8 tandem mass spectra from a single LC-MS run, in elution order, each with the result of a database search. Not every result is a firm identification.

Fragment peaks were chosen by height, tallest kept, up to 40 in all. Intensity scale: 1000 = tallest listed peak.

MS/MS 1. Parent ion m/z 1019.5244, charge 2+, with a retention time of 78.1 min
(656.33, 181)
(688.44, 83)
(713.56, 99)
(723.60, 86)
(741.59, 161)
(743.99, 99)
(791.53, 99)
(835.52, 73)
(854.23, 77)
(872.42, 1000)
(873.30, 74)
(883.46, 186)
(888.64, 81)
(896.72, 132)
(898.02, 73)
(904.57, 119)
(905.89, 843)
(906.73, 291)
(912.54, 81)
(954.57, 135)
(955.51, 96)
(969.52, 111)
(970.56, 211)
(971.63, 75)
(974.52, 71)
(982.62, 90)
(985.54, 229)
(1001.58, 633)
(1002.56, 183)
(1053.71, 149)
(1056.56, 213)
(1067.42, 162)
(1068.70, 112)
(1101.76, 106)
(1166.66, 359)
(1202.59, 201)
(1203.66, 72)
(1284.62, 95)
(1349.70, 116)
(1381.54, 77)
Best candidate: VPSEEVIEVAIPGGVDNGTR
Confidence in the match: 0.90
Peak identities:
(656.33, 181) "unassigned"
(688.44, 83) "unassigned"
(713.56, 99) "unassigned"
(723.60, 86) "unassigned"
(741.59, 161) "unassigned"
(743.99, 99) "unassigned"
(791.53, 99) "unassigned"
(835.52, 73) "unassigned"
(854.23, 77) "unassigned"
(872.42, 1000) "y9"
(873.30, 74) "y9 isotope"
(883.46, 186) "b8"
(888.64, 81) "unassigned"
(896.72, 132) "unassigned"
(898.02, 73) "unassigned"
(904.57, 119) "unassigned"
(905.89, 843) "unassigned"
(906.73, 291) "unassigned"
(912.54, 81) "unassigned"
(954.57, 135) "a9"
(955.51, 96) "unassigned"
(969.52, 111) "unassigned"
(970.56, 211) "unassigned"
(971.63, 75) "unassigned"
(974.52, 71) "unassigned"
(982.62, 90) "b9"
(985.54, 229) "y10"
(1001.58, 633) "unassigned"
(1002.56, 183) "unassigned"
(1053.71, 149) "b10"
(1056.56, 213) "y11"
(1067.42, 162) "unassigned"
(1068.70, 112) "unassigned"
(1101.76, 106) "unassigned"
(1166.66, 359) "b11"
(1202.59, 201) "unassigned"
(1203.66, 72) "unassigned"
(1284.62, 95) "y13"
(1349.70, 116) "unassigned"
(1381.54, 77) "unassigned"

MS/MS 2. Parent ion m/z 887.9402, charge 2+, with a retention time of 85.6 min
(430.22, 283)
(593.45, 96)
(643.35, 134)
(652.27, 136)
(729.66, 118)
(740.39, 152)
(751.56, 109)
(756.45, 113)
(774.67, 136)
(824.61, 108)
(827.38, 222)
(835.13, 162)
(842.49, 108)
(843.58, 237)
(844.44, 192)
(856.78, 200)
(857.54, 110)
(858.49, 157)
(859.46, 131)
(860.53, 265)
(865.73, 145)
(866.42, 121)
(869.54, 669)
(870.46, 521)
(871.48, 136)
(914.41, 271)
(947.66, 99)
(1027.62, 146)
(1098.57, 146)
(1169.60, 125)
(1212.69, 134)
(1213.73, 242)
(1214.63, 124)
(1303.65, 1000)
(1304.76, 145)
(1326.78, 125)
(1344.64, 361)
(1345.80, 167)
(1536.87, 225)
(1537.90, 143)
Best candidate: ASISLPGDSSWNGVWAK
Confidence in the match: 0.60
Peak identities:
(430.22, 283) "unassigned"
(593.45, 96) "unassigned"
(643.35, 134) "unassigned"
(652.27, 136) "y12++"
(729.66, 118) "unassigned"
(740.39, 152) "unassigned"
(751.56, 109) "unassigned"
(756.45, 113) "unassigned"
(774.67, 136) "unassigned"
(824.61, 108) "unassigned"
(827.38, 222) "unassigned"
(835.13, 162) "unassigned"
(842.49, 108) "y7-H2O"
(843.58, 237) "y16-H2O++ or y7-NH3"
(844.44, 192) "unassigned"
(856.78, 200) "unassigned"
(857.54, 110) "unassigned"
(858.49, 157) "unassigned"
(859.46, 131) "unassigned"
(860.53, 265) "y7"
(865.73, 145) "unassigned"
(866.42, 121) "unassigned"
(869.54, 669) "unassigned"
(870.46, 521) "unassigned"
(871.48, 136) "unassigned"
(914.41, 271) "unassigned"
(947.66, 99) "y8"
(1027.62, 146) "unassigned"
(1098.57, 146) "unassigned"
(1169.60, 125) "unassigned"
(1212.69, 134) "unassigned"
(1213.73, 242) "unassigned"
(1214.63, 124) "unassigned"
(1303.65, 1000) "y12"
(1304.76, 145) "y12 isotope"
(1326.78, 125) "unassigned"
(1344.64, 361) "unassigned"
(1345.80, 167) "unassigned"
(1536.87, 225) "unassigned"
(1537.90, 143) "unassigned"

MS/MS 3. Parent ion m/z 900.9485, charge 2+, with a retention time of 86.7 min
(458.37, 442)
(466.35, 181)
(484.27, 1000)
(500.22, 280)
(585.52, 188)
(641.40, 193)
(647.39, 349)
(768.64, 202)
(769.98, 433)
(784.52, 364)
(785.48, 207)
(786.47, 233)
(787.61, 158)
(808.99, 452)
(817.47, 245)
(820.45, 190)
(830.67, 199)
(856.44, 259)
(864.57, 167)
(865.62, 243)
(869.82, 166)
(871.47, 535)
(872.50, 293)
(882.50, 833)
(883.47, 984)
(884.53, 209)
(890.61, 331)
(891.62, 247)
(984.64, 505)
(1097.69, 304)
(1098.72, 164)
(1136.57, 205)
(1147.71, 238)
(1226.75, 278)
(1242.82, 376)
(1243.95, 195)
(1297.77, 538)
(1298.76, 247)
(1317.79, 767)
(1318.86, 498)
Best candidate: FDAGIAEIISHYPPDR
Confidence in the match: 0.99
Peak identities:
(458.37, 442) "unassigned"
(466.35, 181) "y4-H2O"
(484.27, 1000) "y4"
(500.22, 280) "unassigned"
(585.52, 188) "unassigned"
(641.40, 193) "unassigned"
(647.39, 349) "y5"
(768.64, 202) "unassigned"
(769.98, 433) "y14++"
(784.52, 364) "y6"
(785.48, 207) "y6 isotope"
(786.47, 233) "unassigned"
(787.61, 158) "unassigned"
(808.99, 452) "unassigned"
(817.47, 245) "b8"
(820.45, 190) "unassigned"
(830.67, 199) "unassigned"
(856.44, 259) "unassigned"
(864.57, 167) "unassigned"
(865.62, 243) "unassigned"
(869.82, 166) "unassigned"
(871.47, 535) "y7"
(872.50, 293) "y7 isotope"
(882.50, 833) "unassigned"
(883.47, 984) "unassigned"
(884.53, 209) "unassigned"
(890.61, 331) "unassigned"
(891.62, 247) "unassigned"
(984.64, 505) "y8"
(1097.69, 304) "y9"
(1098.72, 164) "y9 isotope"
(1136.57, 205) "unassigned"
(1147.71, 238) "unassigned"
(1226.75, 278) "y10"
(1242.82, 376) "unassigned"
(1243.95, 195) "unassigned"
(1297.77, 538) "y11"
(1298.76, 247) "y11 isotope"
(1317.79, 767) "b12"
(1318.86, 498) "b12 isotope"

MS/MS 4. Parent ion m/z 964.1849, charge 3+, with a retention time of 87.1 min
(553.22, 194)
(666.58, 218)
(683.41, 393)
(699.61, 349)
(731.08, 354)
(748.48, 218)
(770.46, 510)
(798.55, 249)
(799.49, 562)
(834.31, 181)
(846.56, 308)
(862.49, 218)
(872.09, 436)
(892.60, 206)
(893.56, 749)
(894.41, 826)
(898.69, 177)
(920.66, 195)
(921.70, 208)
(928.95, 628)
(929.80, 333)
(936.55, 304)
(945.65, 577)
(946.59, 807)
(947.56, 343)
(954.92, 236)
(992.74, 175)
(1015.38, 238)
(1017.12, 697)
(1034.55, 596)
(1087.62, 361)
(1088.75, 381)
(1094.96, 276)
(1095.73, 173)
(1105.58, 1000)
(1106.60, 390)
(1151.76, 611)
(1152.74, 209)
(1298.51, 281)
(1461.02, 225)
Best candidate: VEQEASAFTAAPVEPLVGPVQAPLVNTR
Confidence in the match: 0.90
Peak identities:
(553.22, 194) "unassigned"
(666.58, 218) "unassigned"
(683.41, 393) "unassigned"
(699.61, 349) "y6"
(731.08, 354) "y14++"
(748.48, 218) "unassigned"
(770.46, 510) "y7"
(798.55, 249) "unassigned"
(799.49, 562) "unassigned"
(834.31, 181) "unassigned"
(846.56, 308) "unassigned"
(862.49, 218) "b8"
(872.09, 436) "unassigned"
(892.60, 206) "unassigned"
(893.56, 749) "y17++"
(894.41, 826) "unassigned"
(898.69, 177) "y8"
(920.66, 195) "unassigned"
(921.70, 208) "unassigned"
(928.95, 628) "y18++"
(929.80, 333) "unassigned"
(936.55, 304) "unassigned"
(945.65, 577) "unassigned"
(946.59, 807) "unassigned"
(947.56, 343) "unassigned"
(954.92, 236) "unassigned"
(992.74, 175) "unassigned"
(1015.38, 238) "y20++"
(1017.12, 697) "unassigned"
(1034.55, 596) "b10"
(1087.62, 361) "b11-H2O or b22-H2O++"
(1088.75, 381) "y21++"
(1094.96, 276) "unassigned"
(1095.73, 173) "unassigned"
(1105.58, 1000) "b11"
(1106.60, 390) "b11 isotope"
(1151.76, 611) "y11"
(1152.74, 209) "y11 isotope"
(1298.51, 281) "unassigned"
(1461.02, 225) "y14"

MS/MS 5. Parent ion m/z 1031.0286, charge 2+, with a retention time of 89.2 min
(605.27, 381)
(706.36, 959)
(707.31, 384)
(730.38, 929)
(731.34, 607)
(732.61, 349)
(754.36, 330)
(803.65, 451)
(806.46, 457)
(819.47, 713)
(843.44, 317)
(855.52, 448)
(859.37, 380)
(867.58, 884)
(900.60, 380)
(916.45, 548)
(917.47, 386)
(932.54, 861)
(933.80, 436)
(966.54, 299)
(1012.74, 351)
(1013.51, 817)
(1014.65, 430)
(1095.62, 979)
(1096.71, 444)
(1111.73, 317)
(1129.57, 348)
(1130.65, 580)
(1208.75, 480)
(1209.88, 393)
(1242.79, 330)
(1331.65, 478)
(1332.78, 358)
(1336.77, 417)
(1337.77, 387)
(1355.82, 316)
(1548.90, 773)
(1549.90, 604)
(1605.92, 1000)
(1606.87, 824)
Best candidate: EVVQGPDGALYLLTDATNGK
Confidence in the match: 0.99
Peak identities:
(605.27, 381) "y6"
(706.36, 959) "y7"
(707.31, 384) "y7 isotope"
(730.38, 929) "unassigned"
(731.34, 607) "unassigned"
(732.61, 349) "unassigned"
(754.36, 330) "unassigned"
(803.65, 451) "y16++"
(806.46, 457) "unassigned"
(819.47, 713) "y8"
(843.44, 317) "unassigned"
(855.52, 448) "unassigned"
(859.37, 380) "unassigned"
(867.58, 884) "y17++"
(900.60, 380) "unassigned"
(916.45, 548) "unassigned"
(917.47, 386) "unassigned"
(932.54, 861) "y9"
(933.80, 436) "unassigned"
(966.54, 299) "b10"
(1012.74, 351) "unassigned"
(1013.51, 817) "unassigned"
(1014.65, 430) "unassigned"
(1095.62, 979) "y10"
(1096.71, 444) "y10 isotope"
(1111.73, 317) "unassigned"
(1129.57, 348) "b11"
(1130.65, 580) "unassigned"
(1208.75, 480) "y11"
(1209.88, 393) "y11 isotope"
(1242.79, 330) "b12"
(1331.65, 478) "unassigned"
(1332.78, 358) "unassigned"
(1336.77, 417) "y13"
(1337.77, 387) "y13 isotope"
(1355.82, 316) "b13"
(1548.90, 773) "y15"
(1549.90, 604) "y15 isotope"
(1605.92, 1000) "y16"
(1606.87, 824) "y16 isotope"

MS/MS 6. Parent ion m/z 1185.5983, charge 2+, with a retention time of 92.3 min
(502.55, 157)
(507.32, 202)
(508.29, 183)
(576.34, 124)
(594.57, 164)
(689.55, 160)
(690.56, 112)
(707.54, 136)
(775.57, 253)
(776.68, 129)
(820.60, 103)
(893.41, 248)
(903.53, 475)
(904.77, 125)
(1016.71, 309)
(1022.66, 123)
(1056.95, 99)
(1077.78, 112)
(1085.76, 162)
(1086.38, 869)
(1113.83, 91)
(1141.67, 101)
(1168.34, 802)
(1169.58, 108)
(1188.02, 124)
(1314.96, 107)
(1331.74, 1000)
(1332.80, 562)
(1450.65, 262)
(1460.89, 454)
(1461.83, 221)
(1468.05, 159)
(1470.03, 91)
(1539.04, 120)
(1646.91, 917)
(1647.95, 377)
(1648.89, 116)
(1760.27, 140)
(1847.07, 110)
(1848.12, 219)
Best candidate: QAPLNSIWEGSGNIQC(+57.02)LDVLR
Confidence in the match: 0.99
Peak identities:
(502.55, 157) "y4"
(507.32, 202) "b5-NH3"
(508.29, 183) "unassigned"
(576.34, 124) "unassigned"
(594.57, 164) "b6-NH3 or y10++"
(689.55, 160) "unassigned"
(690.56, 112) "unassigned"
(707.54, 136) "b7-NH3"
(775.57, 253) "y6"
(776.68, 129) "y6 isotope"
(820.60, 103) "unassigned"
(893.41, 248) "b8-NH3"
(903.53, 475) "y7"
(904.77, 125) "unassigned"
(1016.71, 309) "y8"
(1022.66, 123) "b9-NH3"
(1056.95, 99) "unassigned"
(1077.78, 112) "unassigned"
(1085.76, 162) "unassigned"
(1086.38, 869) "y19++"
(1113.83, 91) "y9-NH3"
(1141.67, 101) "unassigned"
(1168.34, 802) "unassigned"
(1169.58, 108) "unassigned"
(1188.02, 124) "unassigned"
(1314.96, 107) "unassigned"
(1331.74, 1000) "y12"
(1332.80, 562) "y12 isotope"
(1450.65, 262) "unassigned"
(1460.89, 454) "y13"
(1461.83, 221) "y13 isotope"
(1468.05, 159) "b14"
(1470.03, 91) "unassigned"
(1539.04, 120) "unassigned"
(1646.91, 917) "y14"
(1647.95, 377) "y14 isotope"
(1648.89, 116) "unassigned"
(1760.27, 140) "y15"
(1847.07, 110) "y16"
(1848.12, 219) "unassigned"

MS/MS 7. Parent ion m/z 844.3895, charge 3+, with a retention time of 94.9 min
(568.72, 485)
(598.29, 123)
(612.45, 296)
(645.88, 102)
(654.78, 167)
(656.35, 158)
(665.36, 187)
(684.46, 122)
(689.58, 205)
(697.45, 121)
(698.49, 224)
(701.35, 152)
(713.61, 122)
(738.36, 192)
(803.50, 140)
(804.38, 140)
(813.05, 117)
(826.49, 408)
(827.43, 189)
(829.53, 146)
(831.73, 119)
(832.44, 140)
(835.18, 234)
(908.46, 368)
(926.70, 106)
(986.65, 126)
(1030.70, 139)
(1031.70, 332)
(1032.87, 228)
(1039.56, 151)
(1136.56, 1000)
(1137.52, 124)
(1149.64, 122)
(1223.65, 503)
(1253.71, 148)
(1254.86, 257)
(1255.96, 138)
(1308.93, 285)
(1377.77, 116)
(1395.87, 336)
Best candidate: NLFHDQNGPDGLSPMGWDFIDR
Confidence in the match: 0.90
Peak identities:
(568.72, 485) "y9++"
(598.29, 123) "b11++"
(612.45, 296) "y10++"
(645.88, 102) "b12-H2O++"
(654.78, 167) "b12++"
(656.35, 158) "unassigned"
(665.36, 187) "y5"
(684.46, 122) "unassigned"
(689.58, 205) "b13-H2O++"
(697.45, 121) "y12++"
(698.49, 224) "b13++"
(701.35, 152) "unassigned"
(713.61, 122) "unassigned"
(738.36, 192) "unassigned"
(803.50, 140) "y14++ or b15-H2O++"
(804.38, 140) "unassigned"
(813.05, 117) "unassigned"
(826.49, 408) "unassigned"
(827.43, 189) "unassigned"
(829.53, 146) "unassigned"
(831.73, 119) "unassigned"
(832.44, 140) "unassigned"
(835.18, 234) "unassigned"
(908.46, 368) "y7"
(926.70, 106) "unassigned"
(986.65, 126) "unassigned"
(1030.70, 139) "unassigned"
(1031.70, 332) "unassigned"
(1032.87, 228) "unassigned"
(1039.56, 151) "y8"
(1136.56, 1000) "y9"
(1137.52, 124) "y9 isotope"
(1149.64, 122) "unassigned"
(1223.65, 503) "y10"
(1253.71, 148) "unassigned"
(1254.86, 257) "unassigned"
(1255.96, 138) "unassigned"
(1308.93, 285) "unassigned"
(1377.77, 116) "unassigned"
(1395.87, 336) "b13"

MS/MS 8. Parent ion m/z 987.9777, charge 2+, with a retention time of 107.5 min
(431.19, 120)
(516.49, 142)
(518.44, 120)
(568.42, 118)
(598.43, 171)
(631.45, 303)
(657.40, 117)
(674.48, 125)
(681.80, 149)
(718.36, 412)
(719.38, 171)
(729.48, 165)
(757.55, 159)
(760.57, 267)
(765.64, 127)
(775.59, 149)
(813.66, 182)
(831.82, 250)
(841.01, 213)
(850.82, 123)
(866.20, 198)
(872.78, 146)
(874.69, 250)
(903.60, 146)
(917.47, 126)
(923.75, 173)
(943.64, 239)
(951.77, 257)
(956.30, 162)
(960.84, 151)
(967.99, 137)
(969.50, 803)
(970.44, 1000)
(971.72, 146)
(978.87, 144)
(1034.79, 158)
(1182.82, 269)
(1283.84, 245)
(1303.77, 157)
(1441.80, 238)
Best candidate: IYTGVGTTGTTYEPMDLR
Confidence in the match: 0.90
Peak identities:
(431.19, 120) "unassigned"
(516.49, 142) "b5-H2O or y4-H2O"
(518.44, 120) "unassigned"
(568.42, 118) "unassigned"
(598.43, 171) "unassigned"
(631.45, 303) "y5"
(657.40, 117) "unassigned"
(674.48, 125) "b7-H2O"
(681.80, 149) "unassigned"
(718.36, 412) "unassigned"
(719.38, 171) "unassigned"
(729.48, 165) "unassigned"
(757.55, 159) "unassigned"
(760.57, 267) "y6"
(765.64, 127) "a8"
(775.59, 149) "b8-H2O"
(813.66, 182) "unassigned"
(831.82, 250) "unassigned"
(841.01, 213) "unassigned"
(850.82, 123) "b9"
(866.20, 198) "unassigned"
(872.78, 146) "unassigned"
(874.69, 250) "unassigned"
(903.60, 146) "unassigned"
(917.47, 126) "unassigned"
(923.75, 173) "y7"
(943.64, 239) "unassigned"
(951.77, 257) "b10"
(956.30, 162) "unassigned"
(960.84, 151) "unassigned"
(967.99, 137) "unassigned"
(969.50, 803) "unassigned"
(970.44, 1000) "unassigned"
(971.72, 146) "unassigned"
(978.87, 144) "unassigned"
(1034.79, 158) "b11-H2O"
(1182.82, 269) "y10"
(1283.84, 245) "y11"
(1303.77, 157) "unassigned"
(1441.80, 238) "y13 or b14"

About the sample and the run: Species of origin: Myxococcus xanthus DK 1622. Proteomics of Myxococcus xanthus colony boundaries formed between wild-type DK1622 and the incompatible immunity mutant ΔMXAN_0049 on agar plates. Cells from the boundary zone are compared with cells from non-boundary interaction zones (DK1622 against DK1622 and ΔMXAN_0049 against ΔMXAN_0049), with three biological replicates each. Conditions of this sample: strain: DK1622; material: colony cells from interaction zone; medium: CTT agar (1.5%); pairing: wild type with wild type (non-boundary); genotype: wild type. The digest was prepared with trypsin. The mass spectrometer used was LTQ Orbitrap Velos, with CID as the fragmentation method. Fragment m/z values are accurate only to about 0.5.